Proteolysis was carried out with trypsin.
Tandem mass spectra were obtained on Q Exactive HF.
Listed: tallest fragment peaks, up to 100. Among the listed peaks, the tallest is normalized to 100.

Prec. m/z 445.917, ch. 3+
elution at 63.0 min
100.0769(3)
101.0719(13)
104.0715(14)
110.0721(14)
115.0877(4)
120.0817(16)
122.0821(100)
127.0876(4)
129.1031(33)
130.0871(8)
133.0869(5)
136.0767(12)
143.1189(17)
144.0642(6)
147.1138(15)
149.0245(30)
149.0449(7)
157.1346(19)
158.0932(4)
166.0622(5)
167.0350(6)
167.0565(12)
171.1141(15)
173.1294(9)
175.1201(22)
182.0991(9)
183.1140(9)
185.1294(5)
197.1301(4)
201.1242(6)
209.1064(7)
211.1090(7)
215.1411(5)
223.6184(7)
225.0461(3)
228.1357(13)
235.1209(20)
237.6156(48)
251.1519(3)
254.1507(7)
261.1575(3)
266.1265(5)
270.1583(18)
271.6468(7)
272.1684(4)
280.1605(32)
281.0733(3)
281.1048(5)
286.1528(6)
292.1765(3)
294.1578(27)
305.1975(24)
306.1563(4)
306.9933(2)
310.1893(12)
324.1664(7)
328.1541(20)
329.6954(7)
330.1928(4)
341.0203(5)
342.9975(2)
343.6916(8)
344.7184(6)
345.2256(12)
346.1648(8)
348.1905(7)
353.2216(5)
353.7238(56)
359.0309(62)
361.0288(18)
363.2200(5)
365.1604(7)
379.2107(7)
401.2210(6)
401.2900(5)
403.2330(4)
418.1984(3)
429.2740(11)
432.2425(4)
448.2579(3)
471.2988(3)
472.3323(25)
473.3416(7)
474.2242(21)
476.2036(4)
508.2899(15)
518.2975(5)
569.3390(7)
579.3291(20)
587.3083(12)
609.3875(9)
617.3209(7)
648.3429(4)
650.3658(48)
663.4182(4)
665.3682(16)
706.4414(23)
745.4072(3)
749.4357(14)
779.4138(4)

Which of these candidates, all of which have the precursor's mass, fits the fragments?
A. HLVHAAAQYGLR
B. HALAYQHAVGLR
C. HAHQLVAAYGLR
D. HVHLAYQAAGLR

C, peptide HAHQLVAAYGLR. b and y ions matched to peaks: 4 for A, 3 for B, 14 for C and 2 for D.

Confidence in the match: 99%
Fragment ions: Imm-Q (101.0719), Imm-H (110.0721), Imm-Y (136.0767), y1-NH3 (158.0932), y1 (175.1201), b2 (209.1064), b4++ (237.6156), b5++ (294.1578), b3-H2O (328.1541), b6++ (343.6916), y3 (345.2256), b3 (346.1648), b7++ (379.2107), b4 (474.2242), y4 (508.2899), y5 (579.3291), b5 (587.3083), y6 (650.3658), y7 (749.4357)